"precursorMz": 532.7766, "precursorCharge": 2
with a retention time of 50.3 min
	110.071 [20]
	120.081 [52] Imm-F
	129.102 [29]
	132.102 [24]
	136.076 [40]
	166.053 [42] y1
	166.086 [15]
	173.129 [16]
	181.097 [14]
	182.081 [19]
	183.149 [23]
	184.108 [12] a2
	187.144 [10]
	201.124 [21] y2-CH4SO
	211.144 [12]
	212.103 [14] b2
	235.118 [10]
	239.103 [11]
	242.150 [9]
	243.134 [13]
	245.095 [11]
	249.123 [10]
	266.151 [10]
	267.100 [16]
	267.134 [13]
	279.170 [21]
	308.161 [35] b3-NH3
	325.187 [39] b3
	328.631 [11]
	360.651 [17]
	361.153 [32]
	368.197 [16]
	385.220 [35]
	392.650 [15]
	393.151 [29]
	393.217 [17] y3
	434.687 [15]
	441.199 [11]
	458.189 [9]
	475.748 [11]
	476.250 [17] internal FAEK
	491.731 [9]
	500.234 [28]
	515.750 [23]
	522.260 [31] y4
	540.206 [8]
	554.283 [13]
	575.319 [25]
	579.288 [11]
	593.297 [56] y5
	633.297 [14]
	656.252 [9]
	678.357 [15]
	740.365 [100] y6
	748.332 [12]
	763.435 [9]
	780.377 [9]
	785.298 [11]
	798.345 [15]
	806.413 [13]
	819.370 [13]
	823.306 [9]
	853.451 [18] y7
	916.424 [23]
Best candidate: NPIFAEKVM(+15.99) (confidence 0.99)
Mods: oxidation on M9 | Formula: C48H77N11O14S | Error: +1.3 ppm | Cleavages seen: 6 of 8 | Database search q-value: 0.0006 | Organism: Homo sapiens | Precursor neutral mass: 1063.539 Da

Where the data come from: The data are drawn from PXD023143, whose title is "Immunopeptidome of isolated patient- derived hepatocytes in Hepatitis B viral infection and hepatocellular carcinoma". The sample originates from Homo sapiens. The peptides were not produced by a protease digestion step. Acquisition: HCD on Orbitrap Fusion Lumos.